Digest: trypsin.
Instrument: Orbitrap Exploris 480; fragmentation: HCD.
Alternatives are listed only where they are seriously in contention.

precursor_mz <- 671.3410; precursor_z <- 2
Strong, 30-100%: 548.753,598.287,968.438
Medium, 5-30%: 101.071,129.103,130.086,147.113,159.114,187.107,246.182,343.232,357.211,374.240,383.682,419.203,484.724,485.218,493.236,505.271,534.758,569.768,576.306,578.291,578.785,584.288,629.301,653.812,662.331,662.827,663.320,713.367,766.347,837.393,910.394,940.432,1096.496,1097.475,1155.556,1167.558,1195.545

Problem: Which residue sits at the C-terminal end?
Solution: The residue is lysine (K).

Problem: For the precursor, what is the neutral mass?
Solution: 1340.667 Da, i.e. (m/z − 1.00728) × 2.

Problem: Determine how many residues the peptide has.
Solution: 13 residues in total.

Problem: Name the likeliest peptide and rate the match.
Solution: SVGGGRDHAMQVK
Confidence: very high

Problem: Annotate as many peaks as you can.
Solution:
m/z 101.071: Q immonium
m/z 129.103: y1-H2O
m/z 130.086: y1-NH3
m/z 147.113: y1
m/z 159.114: a2
m/z 187.107: b2
m/z 246.182: y2
m/z 357.211: y3-NH3
m/z 374.240: y3
m/z 383.682: b8^2+
m/z 419.203: b9^2+
m/z 484.724: b10^2+
m/z 505.271: y4
m/z 548.753: b11^2+
m/z 569.768: y11-NH3^2+
m/z 576.306: y5
m/z 578.291: y11^2+
m/z 598.287: b12^2+
m/z 629.301: b7
m/z 662.331: precursor-H2O^2+
m/z 662.827: precursor-NH3^2+
m/z 713.367: y6
m/z 766.347: b8
m/z 837.393: b9
m/z 968.438: b10
m/z 1096.496: b11
m/z 1155.556: y11
m/z 1195.545: b12

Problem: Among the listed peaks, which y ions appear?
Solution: y1, y2, y3, y4, y5, y6 and y11.

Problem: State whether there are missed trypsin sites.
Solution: The missed-cleavage count is 1, with no cut after R6.